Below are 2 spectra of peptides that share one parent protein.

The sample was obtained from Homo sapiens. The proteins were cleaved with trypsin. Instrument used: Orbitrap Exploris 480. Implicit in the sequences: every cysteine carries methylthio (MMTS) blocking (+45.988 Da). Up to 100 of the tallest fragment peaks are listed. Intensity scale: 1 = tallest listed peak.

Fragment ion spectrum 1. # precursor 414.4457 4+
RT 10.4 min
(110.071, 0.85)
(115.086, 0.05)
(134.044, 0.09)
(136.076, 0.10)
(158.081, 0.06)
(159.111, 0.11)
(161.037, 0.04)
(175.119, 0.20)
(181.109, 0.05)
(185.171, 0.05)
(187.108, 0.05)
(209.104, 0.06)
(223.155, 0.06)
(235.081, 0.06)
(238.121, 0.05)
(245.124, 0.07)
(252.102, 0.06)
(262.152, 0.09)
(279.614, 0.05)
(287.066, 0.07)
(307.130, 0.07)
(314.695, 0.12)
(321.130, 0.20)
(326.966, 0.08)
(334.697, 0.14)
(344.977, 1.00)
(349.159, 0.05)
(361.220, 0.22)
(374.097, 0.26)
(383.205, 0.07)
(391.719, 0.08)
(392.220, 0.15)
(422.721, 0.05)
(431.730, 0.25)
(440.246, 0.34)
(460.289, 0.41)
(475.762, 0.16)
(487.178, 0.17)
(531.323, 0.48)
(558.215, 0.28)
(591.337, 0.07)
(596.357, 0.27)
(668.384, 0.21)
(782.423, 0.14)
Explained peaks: Imm-H 110.071, y1 175.119, HA-CO internal 181.109, VS internal 187.108, HA internal 209.104, y2-NH3 245.124, y2 262.152, b5++ 279.614, CH internal 287.066, y6++ 334.697, y3 361.220, b3 374.097, y7-NH3++ 383.205, y7++ 391.719, y8-NH3++ 431.730, y8++ 440.246, y4 460.289, y9++ 475.762, b4 487.178, y5 531.323, b5 558.215, y6 668.384, y7 782.423
Proposed peptide: SCHLAM[Oxidation]APNHAVVSR
Confidence: 99%

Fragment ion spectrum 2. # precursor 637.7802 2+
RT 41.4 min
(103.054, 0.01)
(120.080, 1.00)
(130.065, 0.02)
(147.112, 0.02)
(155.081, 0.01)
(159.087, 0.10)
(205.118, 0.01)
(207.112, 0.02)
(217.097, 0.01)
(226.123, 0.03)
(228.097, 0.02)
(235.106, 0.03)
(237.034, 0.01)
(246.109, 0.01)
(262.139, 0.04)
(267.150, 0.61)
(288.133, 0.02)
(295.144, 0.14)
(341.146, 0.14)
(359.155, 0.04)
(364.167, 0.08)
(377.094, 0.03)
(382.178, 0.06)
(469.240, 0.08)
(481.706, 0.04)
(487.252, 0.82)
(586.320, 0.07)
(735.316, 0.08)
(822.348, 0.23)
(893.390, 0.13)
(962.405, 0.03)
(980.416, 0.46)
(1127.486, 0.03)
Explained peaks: Imm-F 120.080, y1 147.112, PG internal 155.081, FS-CO internal 207.112, FS-H2O internal 217.097, SAS-H2O internal 228.097, FS internal 235.106, SAS internal 246.109, y2 262.139, a2 267.150, b2 295.144, PGAD internal 341.146, y7-H2O++ 359.155, b3-H2O 364.167, b3 382.178, y5-H2O 469.240, y10-H2O++ 481.706, y5 487.252, y6 586.320, y7 735.316, y8 822.348, y9 893.390, y10-H2O 962.405, y10 980.416, y11 1127.486
Proposed peptide: FFSASCVPGADK
Confidence: 99%

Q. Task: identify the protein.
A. Lactotransferrin (LTF, P02788).

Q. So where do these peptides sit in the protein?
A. FFSASCVPGADK (171-182), SCHLAMAPNHAVVSR (607-621).

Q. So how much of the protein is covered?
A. Sequence coverage: 27/710 residues, 4%.